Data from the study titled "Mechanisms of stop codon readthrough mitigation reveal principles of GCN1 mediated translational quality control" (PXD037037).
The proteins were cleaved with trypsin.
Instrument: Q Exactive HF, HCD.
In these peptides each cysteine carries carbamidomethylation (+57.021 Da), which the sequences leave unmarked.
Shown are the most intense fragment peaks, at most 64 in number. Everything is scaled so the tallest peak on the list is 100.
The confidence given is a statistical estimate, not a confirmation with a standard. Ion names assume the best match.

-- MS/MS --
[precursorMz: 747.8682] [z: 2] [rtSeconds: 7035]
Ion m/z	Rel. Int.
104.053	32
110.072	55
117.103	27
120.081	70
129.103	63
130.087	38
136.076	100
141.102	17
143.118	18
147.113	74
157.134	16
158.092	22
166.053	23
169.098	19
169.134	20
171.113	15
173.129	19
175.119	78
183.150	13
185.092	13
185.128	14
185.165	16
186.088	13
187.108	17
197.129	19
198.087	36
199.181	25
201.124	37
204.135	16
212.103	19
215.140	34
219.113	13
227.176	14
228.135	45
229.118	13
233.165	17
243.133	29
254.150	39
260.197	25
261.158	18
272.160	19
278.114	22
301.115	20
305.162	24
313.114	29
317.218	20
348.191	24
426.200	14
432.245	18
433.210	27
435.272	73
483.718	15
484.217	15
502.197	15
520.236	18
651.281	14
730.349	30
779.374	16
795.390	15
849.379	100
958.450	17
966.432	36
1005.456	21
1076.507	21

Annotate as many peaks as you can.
[(147.113, "y1 +K"), (261.158, "y2 +N"), (348.191, "y3 +S"), (520.236, "y5 +GD"), (651.281, "y6 +M"), (849.379, "y8 +PT"), (1005.456, "y10 +GV"), (1076.507, "y11 +A"), (272.160, "b3 +ASL"), (129.103, "y1-H2O"), (130.087, "y1-NH3"), (254.150, "b3-H2O"), (228.135, "internal-AGV"), (502.197, "internal-PTMGD"), (104.053, "imm. M"), (120.081, "imm. F")]

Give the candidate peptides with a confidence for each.
ASLFAGVPTMGDSNK
Posterior probability: 0.99

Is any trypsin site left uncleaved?
There are none.